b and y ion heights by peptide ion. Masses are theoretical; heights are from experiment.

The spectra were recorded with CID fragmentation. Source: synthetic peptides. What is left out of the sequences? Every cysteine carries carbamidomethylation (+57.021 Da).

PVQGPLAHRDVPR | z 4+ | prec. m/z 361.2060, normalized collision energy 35
136.589,0.1 y2++;
175.119,0.8 y1;
186.124,0.4 y3++;
197.128,5.2 b2;
243.637,0.1 y4++;
260.481,3.8 y6+++;
272.172,2.9 y2;
284.160,5.9 y7+++;
319.519,0.8 b9+++;
321.688,3.6 y5++;
321.854,3.6 y8+++;
325.187,2.5 b3;
354.205,3.6 y9+++;
371.240,4.7 y3;
373.212,10.0 y10+++;
382.208,21.6 b4;
390.217,30.9 y6++;
390.884,30.9 b11+++;
400.724,0.7 b8++;
415.899,11.8 y11+++;
423.235,0.1 b12+++;
425.736,100.0 y7++;
448.921,3.9 y12+++;
478.775,0.3 b9++;
479.261,8.6 b5;
482.278,25.6 y8++;
486.267,1.0 y4;
530.804,5.5 y9++;
536.288,0.8 b10++;
559.315,8.4 y10++;
585.823,0.1 b11++;
592.345,4.2 b6;
623.344,1.3 y11++;
634.349,0.1 b12++;
642.368,0.1 y5;
663.382,0.5 b7;
672.878,0.1 y12++;
779.427,0.1 y6

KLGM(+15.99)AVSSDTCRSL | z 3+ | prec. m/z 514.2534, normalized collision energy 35
150.108,0.1 b3++;
188.121,0.4 y3++;
219.134,8.4 y2;
223.625,1.8 b4++;
242.186,5.1 b2;
259.144,4.1 b5++;
268.136,9.7 y4++;
299.208,1.9 b3;
308.678,59.5 b6++;
318.660,34.3 y5++;
352.194,35.9 b7++;
375.235,20.0 y3;
376.174,21.4 y6++;
395.710,8.5 b8++;
419.690,32.8 y7++;
446.243,11.6 b4;
453.223,89.7 b9++;
463.206,57.7 y8++;
503.747,89.6 b10++;
512.740,0.1 y9++;
517.280,29.6 b5;
535.266,73.5 y4;
548.259,3.6 y10++;
583.763,16.3 b11++;
616.349,74.7 b6;
621.776,1.2 y11++;
636.313,60.5 y5;
650.287,4.6 y12++;
661.813,49.6 b12++;
703.381,45.4 b7;
705.329,100.0 b13++;
751.340,24.9 y6;
790.413,20.3 b8;
838.372,14.1 y7;
905.440,12.9 b9;
925.404,34.1 y8;
1006.487,2.5 b10;
1095.510,0.1 y10

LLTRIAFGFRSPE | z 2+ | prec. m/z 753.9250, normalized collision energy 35
227.175,4.7 b2;
245.113,15.7 y2;
328.223,2.7 b3;
332.145,8.9 y3;
408.261,0.4 b7++;
420.206,0.9 y7++;
436.771,0.7 b8++;
484.324,24.0 b4;
488.246,9.1 y4;
510.305,1.5 b9++;
512.267,0.7 y9++;
588.356,100.0 b10++;
590.317,7.7 y10++;
597.408,38.7 b5;
631.872,40.5 b11++;
635.315,9.2 y5;
640.841,27.1 y11++;
668.445,21.7 b6;
680.398,57.4 b12++;
692.336,42.2 y6;
697.383,5.8 y12++;
815.514,24.5 b7;
839.405,44.2 y7;
872.535,18.5 b8;
910.442,63.6 y8;
1019.604,34.9 b9;
1023.526,54.2 y9;
1175.705,2.8 b10;
1179.627,0.7 y10;
1262.737,0.3 b11;
1280.675,0.7 y11;
1359.790,0.7 b12;
1393.759,0.1 y12